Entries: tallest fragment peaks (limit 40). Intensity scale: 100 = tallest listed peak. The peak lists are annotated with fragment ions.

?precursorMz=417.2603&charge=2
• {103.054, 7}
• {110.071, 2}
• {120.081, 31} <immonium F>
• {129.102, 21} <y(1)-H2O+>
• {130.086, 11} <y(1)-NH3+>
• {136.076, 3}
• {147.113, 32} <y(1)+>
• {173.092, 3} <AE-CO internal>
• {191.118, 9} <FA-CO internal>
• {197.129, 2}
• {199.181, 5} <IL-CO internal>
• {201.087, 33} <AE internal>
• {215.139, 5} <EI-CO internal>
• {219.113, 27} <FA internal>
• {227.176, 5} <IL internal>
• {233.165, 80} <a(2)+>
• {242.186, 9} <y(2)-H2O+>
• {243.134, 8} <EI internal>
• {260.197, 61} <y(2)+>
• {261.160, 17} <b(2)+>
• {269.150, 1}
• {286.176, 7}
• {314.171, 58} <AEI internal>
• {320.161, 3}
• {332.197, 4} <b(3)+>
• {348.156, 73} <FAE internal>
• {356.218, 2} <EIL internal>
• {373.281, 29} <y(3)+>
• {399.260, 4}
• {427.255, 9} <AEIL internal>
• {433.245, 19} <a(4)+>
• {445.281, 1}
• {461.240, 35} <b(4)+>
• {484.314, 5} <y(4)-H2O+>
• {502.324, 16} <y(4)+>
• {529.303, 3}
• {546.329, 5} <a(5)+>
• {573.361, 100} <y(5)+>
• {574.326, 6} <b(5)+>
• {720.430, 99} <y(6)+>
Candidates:
* IFAEILK (confidence 0.99)
Matched intensity: 96%
Cleavages seen: 6 of 6
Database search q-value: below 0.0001
Observed mass: 832.506 Da
Order taken from the database: none

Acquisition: Organisms in this study: Sulfurospirillum multivorans and Sulfurospirillum cavolei NBRC 109482. The proteins were cleaved with trypsin. Peptides were fragmented with HCD and the spectra were recorded on Orbitrap Fusion.